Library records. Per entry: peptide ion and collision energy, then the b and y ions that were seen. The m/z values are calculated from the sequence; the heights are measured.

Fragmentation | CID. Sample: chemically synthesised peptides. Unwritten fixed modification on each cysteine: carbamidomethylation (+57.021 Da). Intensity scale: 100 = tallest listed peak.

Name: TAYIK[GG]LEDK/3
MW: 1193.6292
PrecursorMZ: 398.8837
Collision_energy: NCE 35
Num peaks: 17
147.113 2 y1+
173.092 20 b2+
252.637 1 y4++
262.140 10 y2+
336.155 10 b3+
346.192 7 b5++
373.706 44 y5++
391.182 9 y3+
430.248 15 y6++
449.239 7 b4+
467.256 3 b7++
504.266 20 y4+
511.779 100 y7++
524.769 3 b8++
547.298 12 y8++
691.377 1 b5+
746.404 9 y5+

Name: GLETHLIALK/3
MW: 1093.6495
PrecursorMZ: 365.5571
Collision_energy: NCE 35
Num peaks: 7
171.113 66 b2+
300.155 5 b3+
331.234 11 y3+
347.734 8 y6++
398.258 79 y7++
462.779 100 y8++
557.402 3 y5+

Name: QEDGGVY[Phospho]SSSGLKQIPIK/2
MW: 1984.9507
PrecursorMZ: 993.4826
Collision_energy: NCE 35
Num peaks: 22
357.250 62 y3+
470.334 27 y4+
598.392 13 y5+
700.863 18 y12++
726.487 22 y6+
750.397 5 y13++
758.819 2 b14++
778.908 4 y14++
807.419 100 y15++
839.571 3 y7+
863.888 1 b16++
864.932 10 y16++
896.593 12 y8+
920.430 7 b17++
929.453 2 y17++
983.625 5 y9+
1070.657 9 y10+
1157.689 17 y11+
1400.719 12 y12+
1499.787 9 y13+
1613.830 54 y15+
1629.716 1 b15+

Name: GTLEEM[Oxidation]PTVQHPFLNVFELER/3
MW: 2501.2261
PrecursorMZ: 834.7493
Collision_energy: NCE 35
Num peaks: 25
401.203 3 b4+
530.246 4 b5+
546.288 1 y4+
632.340 6 y10++
677.281 8 b6+
693.357 3 y5+
742.348 3 b13++
764.899 7 y12++
792.425 1 y6+
798.890 3 b14++
814.433 18 y13++
864.957 3 y14++
875.382 3 b8+
905.446 3 b16++
906.468 3 y7+
913.483 100 y15++
974.450 3 b9+
978.980 1 b17++
987.001 41 y16++
1019.552 3 y8+
1043.501 4 b18++
1051.522 51 y17++
1116.044 30 y18++
1172.586 1 y19++
1263.673 3 y10+

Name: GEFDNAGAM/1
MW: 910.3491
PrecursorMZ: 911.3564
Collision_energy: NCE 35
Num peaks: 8
449.167 4 b4+
463.197 8 y5+
563.210 12 b5+
578.224 4 y6+
634.247 45 b6+
691.268 16 b7+
725.292 20 y7+
762.305 100 b8+

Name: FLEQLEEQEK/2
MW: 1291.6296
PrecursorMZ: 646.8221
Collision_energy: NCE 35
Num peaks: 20
261.160 30 b2+
276.155 7 y2+
388.195 5 y6++
390.202 17 b3+
404.214 15 y3+
452.225 2 y7++
516.746 21 y8++
518.261 22 b4+
533.257 47 y4+
573.288 13 y9++
631.345 30 b5+
662.299 69 y5+
760.388 16 b6+
775.383 51 y6+
889.430 10 b7+
903.442 48 y7+
1017.489 9 b8+
1032.484 100 y8+
1145.568 5 y9+
1146.531 17 b9+

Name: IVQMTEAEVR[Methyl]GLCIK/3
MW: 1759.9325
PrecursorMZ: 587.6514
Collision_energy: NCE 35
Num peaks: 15
213.160 6 b2+
341.218 5 b3+
380.729 1 y6++
430.263 5 y7++
472.259 2 b4+
494.784 3 y8++
530.303 7 y9++
573.307 2 b5+
594.824 4 y10++
645.348 10 y11++
702.349 3 b6+
710.868 16 y12++
751.379 3 b13++
774.897 100 y13++
824.431 7 y14++

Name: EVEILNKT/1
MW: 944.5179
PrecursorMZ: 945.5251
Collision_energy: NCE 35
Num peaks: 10
358.161 55 b3+
362.203 38 y3+
471.245 100 b4+
475.287 56 y4+
584.329 86 b5+
588.372 80 y5+
698.372 57 b6+
717.414 33 y6+
816.483 25 y7+
826.467 60 b7+

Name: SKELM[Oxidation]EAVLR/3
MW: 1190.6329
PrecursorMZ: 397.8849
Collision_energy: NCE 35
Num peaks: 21
175.119 7 y1+
194.139 3 y3++
216.134 12 b2+
229.634 3 b4++
288.203 46 y2+
294.179 8 y5++
303.152 45 b5++
345.177 4 b3+
367.673 45 b6++
387.271 100 y3+
403.192 4 b7++
424.239 5 y7++
452.726 14 b8++
458.309 43 y4+
488.760 9 y8++
509.268 2 b9++
552.808 2 y9++
587.351 46 y5+
605.296 8 b5+
734.387 8 y6+
805.376 8 b7+

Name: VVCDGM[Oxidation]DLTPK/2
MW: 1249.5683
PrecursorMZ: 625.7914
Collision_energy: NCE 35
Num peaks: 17
199.144 5 b2+
244.166 21 y2+
345.213 25 y3+
359.175 7 b3+
458.297 4 y4+
474.202 6 b4+
526.723 100 y9++
573.324 5 y5+
576.257 9 y10++
678.259 2 b6+
720.360 2 y6+
777.381 11 y7+
793.286 3 b7+
892.408 23 y8+
906.370 18 b8+
1007.417 34 b9+
1052.439 47 y9+

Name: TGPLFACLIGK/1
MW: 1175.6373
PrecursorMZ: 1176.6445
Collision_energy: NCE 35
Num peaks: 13
430.302 6 y4+
516.282 7 b5+
587.319 13 b6+
590.333 28 y5+
661.370 24 y6+
747.349 6 b7+
808.439 29 y7+
860.433 52 b8+
921.523 5 y8+
973.518 100 b9+
1018.575 31 y9+
1030.539 11 b10+
1075.597 3 y10+